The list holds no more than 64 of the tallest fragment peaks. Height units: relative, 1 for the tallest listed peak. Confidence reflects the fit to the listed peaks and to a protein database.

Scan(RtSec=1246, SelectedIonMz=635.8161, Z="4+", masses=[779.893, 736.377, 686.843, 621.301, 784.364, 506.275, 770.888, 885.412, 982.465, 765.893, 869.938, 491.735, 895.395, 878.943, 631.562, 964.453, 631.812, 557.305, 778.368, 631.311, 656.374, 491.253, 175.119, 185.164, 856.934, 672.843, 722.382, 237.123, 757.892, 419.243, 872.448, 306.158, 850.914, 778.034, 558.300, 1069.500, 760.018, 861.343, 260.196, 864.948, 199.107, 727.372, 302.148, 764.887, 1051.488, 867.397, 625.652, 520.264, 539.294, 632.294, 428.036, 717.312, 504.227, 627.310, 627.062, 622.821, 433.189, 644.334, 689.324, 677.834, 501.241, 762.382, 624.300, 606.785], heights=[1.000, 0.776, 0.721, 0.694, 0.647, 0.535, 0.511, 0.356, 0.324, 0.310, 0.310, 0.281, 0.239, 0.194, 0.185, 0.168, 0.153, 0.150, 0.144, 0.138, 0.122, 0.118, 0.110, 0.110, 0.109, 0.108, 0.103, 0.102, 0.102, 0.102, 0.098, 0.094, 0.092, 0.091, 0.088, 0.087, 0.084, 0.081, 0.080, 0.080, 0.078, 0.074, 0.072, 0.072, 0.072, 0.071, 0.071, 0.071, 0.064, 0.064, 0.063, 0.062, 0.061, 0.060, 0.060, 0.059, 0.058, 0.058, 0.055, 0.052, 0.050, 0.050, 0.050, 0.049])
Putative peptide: ERGITVSESRQEVSPTYDSLMR (confidence 99%)
Modified residues: none | Monoisotopic mass: 2539.2337 Da | Bond coverage: 13 of 21 | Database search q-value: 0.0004 | Source protein: D-3-phosphoglycerate dehydrogenase (CCNA_03322, A0A0H3CCT7) | Precursor neutral mass: 2539.235 Da
Fragment assignments: 779.893 -> b14++ | 736.377 -> b13++ | 686.843 -> b12++ | 621.301 -> y5 | 784.364 -> y6 | 506.275 -> y4 | 770.888 -> b14-H2O++ | 885.412 -> y7 | 982.465 -> y8 | 869.938 -> b16-H2O++ | 491.735 -> y8++ | 878.943 -> b16++ | 631.562 -> precursor-NH3++++ | 964.453 -> y8-H2O | 631.812 -> precursor-NH3++++ iso1 | 557.305 -> b5 | 631.311 -> precursor-H2O++++ | 656.374 -> b6 | 491.253 -> b13+++ | 175.119 -> y1 | 419.243 -> y3 | 872.448 -> b8 | 306.158 -> y2 | 1069.500 -> y9 | 199.107 -> internal PT | 727.372 -> b13-H2O++ | 302.148 -> y5-H2O++ | 1051.488 -> y9-H2O | 867.397 -> y7-H2O | 520.264 -> b14+++ | 539.294 -> b5-H2O | 677.834 -> b12-H2O++ | 501.241 -> internal ESRQ

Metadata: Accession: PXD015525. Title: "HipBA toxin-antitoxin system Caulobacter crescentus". The sample originates from Caulobacter vibrioides NA1000. Cells lysed by pressure disruption, TCA/acetone protein precipitation, Lys-C/trypsin digestion, SCX fractionation, Fe-IMAC phosphopeptide enrichment; nano-LC C18 reversed phase, Q Exactive data-dependent MS/MS, positive mode. Recorded for this sample: strain: NA1000; material: cells; genotype: wild type; time: exponential phase; medium: PYE; extract: SCX fraction, IMAC phosphopeptide enrichment. The proteins had been digested by trypsin. Spectra were acquired by HCD fragmentation; the instrument was Q Exactive.